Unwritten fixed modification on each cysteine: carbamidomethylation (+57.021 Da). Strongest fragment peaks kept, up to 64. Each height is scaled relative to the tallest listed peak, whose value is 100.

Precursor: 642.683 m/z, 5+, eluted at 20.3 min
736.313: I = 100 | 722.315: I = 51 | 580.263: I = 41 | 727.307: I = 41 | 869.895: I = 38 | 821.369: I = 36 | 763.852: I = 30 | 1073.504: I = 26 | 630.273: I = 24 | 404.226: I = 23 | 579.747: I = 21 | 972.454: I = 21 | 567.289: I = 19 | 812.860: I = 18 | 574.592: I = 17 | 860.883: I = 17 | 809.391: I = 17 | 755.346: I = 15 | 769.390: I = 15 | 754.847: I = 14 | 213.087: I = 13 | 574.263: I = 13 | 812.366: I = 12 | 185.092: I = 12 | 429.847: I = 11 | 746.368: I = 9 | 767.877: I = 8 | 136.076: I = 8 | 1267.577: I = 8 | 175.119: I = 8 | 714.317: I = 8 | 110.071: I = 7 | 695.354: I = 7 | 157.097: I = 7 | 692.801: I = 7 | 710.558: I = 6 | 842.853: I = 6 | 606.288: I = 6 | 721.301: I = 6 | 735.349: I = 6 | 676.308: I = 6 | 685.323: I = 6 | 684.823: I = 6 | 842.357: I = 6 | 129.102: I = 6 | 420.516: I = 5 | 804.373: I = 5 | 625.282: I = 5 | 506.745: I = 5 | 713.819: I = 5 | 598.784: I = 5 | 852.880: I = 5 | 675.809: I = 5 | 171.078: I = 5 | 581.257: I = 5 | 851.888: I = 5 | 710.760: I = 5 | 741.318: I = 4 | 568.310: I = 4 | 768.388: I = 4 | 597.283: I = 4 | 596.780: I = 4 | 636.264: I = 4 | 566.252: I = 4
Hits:
- CDNCRRPGAAEPSPDGTTGHTYNQYTQR, probability 99%
Monoisotopic mass: 3208.3799 Da | Share of listed intensity explained: 73% | Species: Mus musculus | Observed mass: 3208.379 Da
Peak assignments:
736.313: I = 100 [b13++] | 722.315: I = 51 [?] | 580.263: I = 41 [y15+++] | 727.307: I = 41 [b13-H2O++] | 869.895: I = 38 [y15++] | 821.369: I = 36 [y14++] | 763.852: I = 30 [y13++] | 1073.504: I = 26 [y8] | 630.273: I = 24 [?] | 404.226: I = 23 [y3] | 579.747: I = 21 [b10++] | 972.454: I = 21 [y7] | 567.289: I = 19 [y4] | 812.860: I = 18 [y14-NH3++] | 574.592: I = 17 [?] | 860.883: I = 17 [y15-H2O++] | 809.391: I = 17 [y6] | 755.346: I = 15 [y13-NH3++] | 769.390: I = 15 [?] | 754.847: I = 14 [y13-H2O++] | 213.087: I = 13 [int(PD)] | 574.263: I = 13 [?] | 812.366: I = 12 [y14-H2O++] | 185.092: I = 12 [int(PS)] | 429.847: I = 11 [b11+++] | 746.368: I = 9 [?] | 767.877: I = 8 [?] | 136.076: I = 8 [imm. Y] | 1267.577: I = 8 [y10] | 175.119: I = 8 [y1] | 714.317: I = 8 [?] | 110.071: I = 7 [imm. H] | 695.354: I = 7 [y5] | 157.097: I = 7 [int(PS-CO)] | 692.801: I = 7 [b12++] | 710.558: I = 6 [?] | 842.853: I = 6 [b15++ isotope] | 606.288: I = 6 [?] | 721.301: I = 6 [?] | 735.349: I = 6 [y12++] | 676.308: I = 6 [y11-NH3++] | 685.323: I = 6 [y11++ isotope] | 684.823: I = 6 [y11++] | 842.357: I = 6 [b15++] | 129.102: I = 6 [?] | 420.516: I = 5 [?] | 804.373: I = 5 [?] | 625.282: I = 5 [y10-H2O++] | 506.745: I = 5 [?] | 713.819: I = 5 [?] | 598.784: I = 5 [?] | 852.880: I = 5 [?] | 675.809: I = 5 [y11-H2O++] | 171.078: I = 5 [?] | 581.257: I = 5 [?] | 851.888: I = 5 [?] | 710.760: I = 5 [?] | 741.318: I = 4 [?] | 568.310: I = 4 [?] | 768.388: I = 4 [?] | 597.283: I = 4 [y9-H2O++ isotope] | 596.780: I = 4 [y9-H2O++] | 636.264: I = 4 [?] | 566.252: I = 4 [?]

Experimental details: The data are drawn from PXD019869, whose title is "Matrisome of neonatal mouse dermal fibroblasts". Taxonomy: Mus musculus. Sample conditions: material: extracellular matrix deposited by neonatal dermal fibroblasts; genotype: wild type; extract: decellularized matrix, urea solubilized, deglycosylated, Lys-C/trypsin digest. Proteins were subjected to digestion with trypsin. Measured on LTQ Orbitrap Velos.